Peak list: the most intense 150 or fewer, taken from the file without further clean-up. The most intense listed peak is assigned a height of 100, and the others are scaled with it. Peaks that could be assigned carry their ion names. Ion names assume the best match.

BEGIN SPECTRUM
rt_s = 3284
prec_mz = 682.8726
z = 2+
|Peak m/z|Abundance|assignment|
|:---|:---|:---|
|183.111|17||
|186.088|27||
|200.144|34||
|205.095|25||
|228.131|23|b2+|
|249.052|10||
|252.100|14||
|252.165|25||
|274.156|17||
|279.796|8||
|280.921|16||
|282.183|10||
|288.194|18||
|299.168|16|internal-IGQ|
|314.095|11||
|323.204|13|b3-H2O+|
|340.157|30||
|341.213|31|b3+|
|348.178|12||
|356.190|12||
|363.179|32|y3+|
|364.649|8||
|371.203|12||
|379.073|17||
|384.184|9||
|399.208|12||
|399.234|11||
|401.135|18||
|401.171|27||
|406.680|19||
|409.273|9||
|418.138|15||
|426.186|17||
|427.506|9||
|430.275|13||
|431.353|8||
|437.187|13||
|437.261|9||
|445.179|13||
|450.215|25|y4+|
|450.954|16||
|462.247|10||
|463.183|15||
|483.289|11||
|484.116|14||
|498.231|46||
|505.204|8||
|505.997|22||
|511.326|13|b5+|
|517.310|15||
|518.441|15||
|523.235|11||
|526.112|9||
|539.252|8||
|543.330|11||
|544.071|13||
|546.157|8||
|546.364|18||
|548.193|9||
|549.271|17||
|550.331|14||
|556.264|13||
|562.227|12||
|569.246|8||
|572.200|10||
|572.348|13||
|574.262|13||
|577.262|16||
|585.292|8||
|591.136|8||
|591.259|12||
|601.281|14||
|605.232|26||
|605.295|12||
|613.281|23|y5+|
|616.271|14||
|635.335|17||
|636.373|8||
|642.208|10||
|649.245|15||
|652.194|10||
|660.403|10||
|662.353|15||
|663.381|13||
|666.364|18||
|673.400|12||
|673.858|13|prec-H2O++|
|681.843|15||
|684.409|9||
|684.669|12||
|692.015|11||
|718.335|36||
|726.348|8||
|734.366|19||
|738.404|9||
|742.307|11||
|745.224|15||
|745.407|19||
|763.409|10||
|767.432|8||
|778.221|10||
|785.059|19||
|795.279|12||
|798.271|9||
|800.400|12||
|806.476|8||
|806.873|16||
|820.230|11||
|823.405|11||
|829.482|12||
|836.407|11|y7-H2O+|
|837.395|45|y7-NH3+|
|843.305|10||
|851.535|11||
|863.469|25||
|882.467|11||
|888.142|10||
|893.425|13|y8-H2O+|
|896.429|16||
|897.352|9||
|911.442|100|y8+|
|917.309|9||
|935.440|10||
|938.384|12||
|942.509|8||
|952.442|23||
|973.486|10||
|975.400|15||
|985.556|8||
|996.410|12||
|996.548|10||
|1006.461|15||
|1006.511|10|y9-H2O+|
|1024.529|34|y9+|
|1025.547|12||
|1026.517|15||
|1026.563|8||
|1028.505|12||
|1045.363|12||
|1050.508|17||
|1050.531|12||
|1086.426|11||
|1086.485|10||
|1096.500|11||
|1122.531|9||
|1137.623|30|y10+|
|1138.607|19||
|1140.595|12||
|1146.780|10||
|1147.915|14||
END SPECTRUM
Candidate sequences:
1. QVLIGQLYSTDK | 0.98
Modified residues: none
Formula: C61H101N15O20
Intensity explained: 19%
Backbone bonds with an ion: 7 of 11
Organism: Rattus norvegicus

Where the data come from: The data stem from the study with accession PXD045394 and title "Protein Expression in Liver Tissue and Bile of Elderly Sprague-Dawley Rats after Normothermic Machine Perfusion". The sample originates from Rattus norvegicus. The sample: strain: Sprague-Dawley; material: liver tissue. The peptides result from digestion with trypsin. Instrument of acquisition: impact II.